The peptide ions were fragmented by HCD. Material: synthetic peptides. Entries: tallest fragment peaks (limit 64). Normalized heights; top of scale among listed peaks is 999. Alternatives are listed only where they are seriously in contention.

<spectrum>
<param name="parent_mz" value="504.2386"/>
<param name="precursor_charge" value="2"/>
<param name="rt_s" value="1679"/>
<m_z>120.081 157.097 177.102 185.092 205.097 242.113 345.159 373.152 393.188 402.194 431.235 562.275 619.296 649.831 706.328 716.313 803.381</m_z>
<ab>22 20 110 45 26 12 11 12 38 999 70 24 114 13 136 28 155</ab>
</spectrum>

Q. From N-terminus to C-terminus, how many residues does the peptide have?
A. Peptide length = 11 residues.

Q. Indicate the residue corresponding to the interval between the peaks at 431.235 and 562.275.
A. Spacing 131.040 -> methionine (M), residue mass 131.040.

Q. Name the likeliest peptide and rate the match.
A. GFPSGMGAAGR
Est. probability: 0.99
Also possible: none found

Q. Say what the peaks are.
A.
mz,ion
120.08,imm F
157.10,internal-PS-CO
177.10,a2
185.09,internal-PS
205.10,b2
242.11,internal-PSG
345.16,y8-NH3²⁺
373.15,internal-PSGM
393.19,y9-H2O²⁺
402.19,y9²⁺
431.24,y5
562.28,y6
619.30,y7
706.33,y8
803.38,y9

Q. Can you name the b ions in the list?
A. b2.

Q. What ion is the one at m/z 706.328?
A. The ion at m/z 706.328 is y8, corresponding to the last 8 residues (SGMGAAGR), charge 1+.

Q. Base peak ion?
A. The ion observed at m/z 402.194 is y9²⁺. It represents the last 9 residues (PSGMGAAGR), charge 2+.